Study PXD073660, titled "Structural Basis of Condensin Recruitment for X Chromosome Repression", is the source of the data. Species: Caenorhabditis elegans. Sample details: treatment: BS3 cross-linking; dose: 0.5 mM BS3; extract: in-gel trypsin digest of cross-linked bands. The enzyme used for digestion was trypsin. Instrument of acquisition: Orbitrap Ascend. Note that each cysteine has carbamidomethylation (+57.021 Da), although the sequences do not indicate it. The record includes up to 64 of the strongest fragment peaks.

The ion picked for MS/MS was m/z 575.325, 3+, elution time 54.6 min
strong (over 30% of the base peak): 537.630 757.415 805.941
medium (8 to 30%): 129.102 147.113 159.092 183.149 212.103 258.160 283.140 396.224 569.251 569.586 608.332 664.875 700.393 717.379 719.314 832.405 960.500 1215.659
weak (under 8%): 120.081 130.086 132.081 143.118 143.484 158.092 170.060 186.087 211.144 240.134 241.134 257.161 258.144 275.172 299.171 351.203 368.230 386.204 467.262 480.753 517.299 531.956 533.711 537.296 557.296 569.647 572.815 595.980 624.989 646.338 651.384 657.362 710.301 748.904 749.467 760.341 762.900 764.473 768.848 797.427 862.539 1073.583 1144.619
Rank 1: LPNAIAALKDAELEQK [99%]
Modifications: none; Calculated monoisotopic mass: 1722.9516 Da; Share of listed intensity explained: 76%; Residues whose order the peaks leave open: L13-E14
Ion assignments: 129.10: y1-H2O | 130.09: y1-NH3 | 147.11: y1 | 158.09: int(NA-CO) | 183.15: a2 | 186.09: int(NA) | 211.14: b2 | 212.10: int(PN) | 257.16: y2-H2O | 258.14: y2-NH3 | 275.17: y2 | 283.14: int(PNA) | 299.17: int(NAI) | 368.23: a4 | 386.20: y3-H2O | 396.22: b4 | 467.26: y13+++ | 480.75: y8++ | 517.30: y4 | 537.30: y9++ | 537.63: y15+++ | 569.65: precursor-NH3+++ | 572.82: y10++ | 608.33: y11++ | 646.34: y5 | 651.38: b7 | 664.88: y12++ | 700.39: y13++ | 717.38: y6 | 748.90: y14-NH3++ | 757.42: y14++ | 764.47: b8 | 797.43: y15-NH3++ | 805.94: y15++ | 832.41: y7 | 960.50: y8 | 1073.58: y9 | 1144.62: y10 | 1215.66: y11